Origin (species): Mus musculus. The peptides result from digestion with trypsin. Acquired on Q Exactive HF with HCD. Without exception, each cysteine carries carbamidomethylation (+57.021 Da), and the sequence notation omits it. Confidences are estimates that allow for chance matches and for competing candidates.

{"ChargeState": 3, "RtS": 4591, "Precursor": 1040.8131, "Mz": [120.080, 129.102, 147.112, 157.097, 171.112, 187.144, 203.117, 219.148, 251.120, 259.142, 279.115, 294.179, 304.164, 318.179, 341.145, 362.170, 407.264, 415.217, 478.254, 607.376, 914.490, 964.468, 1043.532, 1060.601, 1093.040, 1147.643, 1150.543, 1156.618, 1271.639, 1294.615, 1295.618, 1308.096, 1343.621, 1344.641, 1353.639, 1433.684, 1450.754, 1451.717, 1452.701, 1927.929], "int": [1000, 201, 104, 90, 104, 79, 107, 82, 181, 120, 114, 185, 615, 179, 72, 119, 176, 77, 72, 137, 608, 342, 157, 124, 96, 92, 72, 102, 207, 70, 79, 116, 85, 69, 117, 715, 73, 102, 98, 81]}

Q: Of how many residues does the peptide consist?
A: A total of 29 residues.

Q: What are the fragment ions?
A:
y1 +K	147.112
y2 +F	294.179
y3 +L	407.264
y5 +TV	607.376
y9	1060.601
y10 +S	1147.643
y13 +SSE	1450.754
y17	1927.929
y17 2+	964.468
y20 2+ +GSL	1093.040
y21 2+ +D	1150.543
y24 2+ +GEE	1308.096
y25 2+ +A	1343.621
b2 +GV	157.097
b3 +F	304.164
a2	129.102
internal FM-CO	251.120
internal FM	279.115
internal PQD	341.145
F immonium	120.080

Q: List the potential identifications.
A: GVFMAGEEDGSLPQDHSSESPQLDTVLFK
Confidence in the match: firm
Could also be: none close

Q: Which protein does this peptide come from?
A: Ankyrin repeat and KH domain containing 1 (Ankhd1, E9PUR0), residues 880 to 908; it is shared, with other genes numbering 1.

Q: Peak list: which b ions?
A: b2 and b3.